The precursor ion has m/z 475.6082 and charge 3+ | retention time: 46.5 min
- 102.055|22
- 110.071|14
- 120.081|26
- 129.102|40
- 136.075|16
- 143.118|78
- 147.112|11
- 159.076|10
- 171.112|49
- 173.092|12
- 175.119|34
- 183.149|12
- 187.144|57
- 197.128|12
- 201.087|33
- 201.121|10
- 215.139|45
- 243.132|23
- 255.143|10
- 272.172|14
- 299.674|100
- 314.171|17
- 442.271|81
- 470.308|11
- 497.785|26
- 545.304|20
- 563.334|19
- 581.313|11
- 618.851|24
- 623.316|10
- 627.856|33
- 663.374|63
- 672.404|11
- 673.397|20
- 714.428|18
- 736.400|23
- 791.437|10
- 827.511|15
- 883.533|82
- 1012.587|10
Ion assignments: 175.119: y1, 545.304: y4, 673.397: y5, 883.533: y7, 442.271: y7(2+), 563.334: y9(2+), 627.856: y10(2+), 663.374: y11(2+), 171.112: b2, 497.785: y8-18(2+), 618.851: y10-18(2+), 143.118: a2, 173.092: internal AE-28, 201.087: internal AE, 215.139: internal EL-28, 243.132: internal EL, 314.171: internal AEL, 102.055: imm E
Peptide: VAELEPLKEQLR
Certainty: near certain, 99%
Modifications: none
Molecular formula: C63H109N17O20
Share of listed intensity explained: 60%
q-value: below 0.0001
Taxon: Homo sapiens
Measured neutral mass: 1423.803 Da

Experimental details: Material from Homo sapiens was analysed. Experimental condition: strain: HEK293; material: cell lysate; extract: GFP-Trap affinity pull-down. The enzyme used for digestion was trypsin. The measurements used Q Exactive HF-X as the mass spectrometer and HCD for fragmentation.